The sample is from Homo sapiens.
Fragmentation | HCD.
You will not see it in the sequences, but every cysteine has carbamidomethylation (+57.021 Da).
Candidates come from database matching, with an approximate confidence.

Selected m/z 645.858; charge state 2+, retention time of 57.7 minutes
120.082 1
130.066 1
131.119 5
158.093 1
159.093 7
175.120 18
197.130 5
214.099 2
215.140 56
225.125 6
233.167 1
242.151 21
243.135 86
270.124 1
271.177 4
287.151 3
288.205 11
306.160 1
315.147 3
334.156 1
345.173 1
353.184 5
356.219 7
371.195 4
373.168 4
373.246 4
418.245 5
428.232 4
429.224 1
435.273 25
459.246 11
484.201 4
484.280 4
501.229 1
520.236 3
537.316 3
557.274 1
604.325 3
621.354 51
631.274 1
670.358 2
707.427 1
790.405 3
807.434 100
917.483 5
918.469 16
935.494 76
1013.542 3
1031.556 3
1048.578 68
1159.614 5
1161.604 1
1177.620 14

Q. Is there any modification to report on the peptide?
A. No, none to report.

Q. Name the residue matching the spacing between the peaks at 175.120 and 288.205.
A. The gap equals 113.085 and corresponds to leucine or isoleucine (L/I), which has a residue mass of 113.084.

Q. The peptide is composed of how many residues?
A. Length: 9 residues.

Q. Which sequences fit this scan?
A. LEIQWWFLR [0.99]

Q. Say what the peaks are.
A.
| m/z | ion |
|---|---|
| 175.120 | y1 |
| 288.205 | y2 |
| 435.273 | y3 |
| 621.354 | y4 |
| 807.434 | y5 |
| 935.494 | y6 |
| 1048.578 | y7 |
| 1177.620 | y8 |
| 243.135 | b2 |
| 356.219 | b3 |
| 484.280 | b4 |
| 670.358 | b5 |
| 158.093 | y1-NH3 |
| 271.177 | y2-NH3 |
| 418.245 | y3-NH3 |
| 604.325 | y4-NH3 |
| 790.405 | y5-NH3 |
| 918.469 | y6-NH3 |
| 1031.556 | y7-NH3 |
| 1159.614 | y8-H2O |
| 225.125 | b2-H2O |
| 215.140 | a2 |
| 242.151 | IQ internal |
| 287.151 | QW-CO internal |
| 306.160 | WF-CO internal |
| 315.147 | QW internal |
| 334.156 | WF internal |
| 345.173 | WW-CO internal |
| 353.184 | EIQ-H2O internal |
| 371.195 | EIQ internal |
| 373.168 | WW internal |
| 428.232 | IQW internal |
| 501.229 | QWW internal |
| 520.236 | WWF internal |
| 557.274 | EIQW internal |
| 120.082 | imm F |
| 159.093 | imm W |

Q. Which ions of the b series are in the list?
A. b2, b3, b4 and b5.